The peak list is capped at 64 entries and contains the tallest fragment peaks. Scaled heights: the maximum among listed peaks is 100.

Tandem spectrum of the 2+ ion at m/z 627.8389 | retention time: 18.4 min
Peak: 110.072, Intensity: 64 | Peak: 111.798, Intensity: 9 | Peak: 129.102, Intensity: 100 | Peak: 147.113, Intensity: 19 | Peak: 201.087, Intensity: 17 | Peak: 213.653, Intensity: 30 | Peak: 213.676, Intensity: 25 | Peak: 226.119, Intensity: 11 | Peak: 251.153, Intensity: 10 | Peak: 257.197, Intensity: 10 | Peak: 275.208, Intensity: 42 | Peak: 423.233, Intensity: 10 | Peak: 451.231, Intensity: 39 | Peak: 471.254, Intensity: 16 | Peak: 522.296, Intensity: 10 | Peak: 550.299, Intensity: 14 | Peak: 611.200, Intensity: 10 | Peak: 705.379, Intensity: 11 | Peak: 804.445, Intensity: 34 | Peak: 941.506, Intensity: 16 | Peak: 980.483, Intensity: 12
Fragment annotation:
y1 147.113
y2 275.208
y6 705.379
y7 804.445
y8 941.506
y8(2+) 471.254
b2 201.087
b4 451.231
b5 550.299
y1-18 129.102
y2-18 257.197
a4 423.233
Imm-H 110.072
Best candidate: AEIHVESVDKK (prob. 0.99)
Modified residues: none | Elemental formula: C54H91N15O19 | Precursor mass error: +1.3 ppm | Backbone bonds with an ion: 6 of 10 | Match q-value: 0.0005

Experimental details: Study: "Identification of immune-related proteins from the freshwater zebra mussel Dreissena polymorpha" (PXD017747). The specimen is from Dreissena polymorpha. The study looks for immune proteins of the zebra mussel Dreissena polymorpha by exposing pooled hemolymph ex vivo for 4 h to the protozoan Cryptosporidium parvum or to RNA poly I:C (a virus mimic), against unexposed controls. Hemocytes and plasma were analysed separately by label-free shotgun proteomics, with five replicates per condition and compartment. Digestion protease: trypsin. The peptides were measured on Q Exactive HF.